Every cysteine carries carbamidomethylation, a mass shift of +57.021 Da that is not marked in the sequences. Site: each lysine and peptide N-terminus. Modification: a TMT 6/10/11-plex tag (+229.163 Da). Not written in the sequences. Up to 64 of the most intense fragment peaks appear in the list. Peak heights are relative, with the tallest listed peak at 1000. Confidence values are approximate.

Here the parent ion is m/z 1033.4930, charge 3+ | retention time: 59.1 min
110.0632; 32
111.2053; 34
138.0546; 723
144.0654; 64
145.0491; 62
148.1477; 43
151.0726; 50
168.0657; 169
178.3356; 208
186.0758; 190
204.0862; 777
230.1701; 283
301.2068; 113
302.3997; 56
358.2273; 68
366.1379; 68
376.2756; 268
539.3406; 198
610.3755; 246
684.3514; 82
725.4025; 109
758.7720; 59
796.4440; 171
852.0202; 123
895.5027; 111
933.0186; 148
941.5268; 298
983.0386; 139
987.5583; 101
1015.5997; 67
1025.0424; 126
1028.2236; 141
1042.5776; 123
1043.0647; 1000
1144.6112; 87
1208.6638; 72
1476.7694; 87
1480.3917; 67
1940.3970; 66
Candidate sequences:
1) AGPN(+1216.42)GTLFVADAYK (probable)
Mods: an N-glycan of composition HexNAc2Hex5 on N4 | Formula: C127[13C]8H214N20[15N]2O59 | Calculated monoisotopic mass: 3097.4631 Da | From protein: Adipocyte plasma membrane-associated protein (APMAP, Q9HDC9) | Residues: 157-170
Identified fragments:
ion	m/z
y1	376.2756
y2	539.3406
y3	610.3755
y4	725.4025
y5	796.4440
y6	895.5027
y7	1042.5776
b1	301.2068
b2	358.2273
b8	987.5583
HexNAc fragment oxonium	138.0546
HexNAc fragment oxonium	144.0654
HexNAc-2H2O oxonium	168.0657
HexNAc-H2O oxonium	186.0758
HexNAc oxonium	204.0862
HexHexNAc oxonium	366.1379
Y0++	941.5268
Y1++	1043.0647
Y2++	1144.6112
whole tag	230.1701

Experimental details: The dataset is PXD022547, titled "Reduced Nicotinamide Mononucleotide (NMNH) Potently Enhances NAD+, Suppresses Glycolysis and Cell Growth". Taxon: Homo sapiens. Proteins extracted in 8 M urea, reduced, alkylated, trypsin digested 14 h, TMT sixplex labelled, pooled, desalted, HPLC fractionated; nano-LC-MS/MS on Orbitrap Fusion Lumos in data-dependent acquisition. The sample: material: cultured cells. The digesting enzyme was trypsin. Fragment spectra were generated by HCD and measured on Orbitrap Fusion Lumos.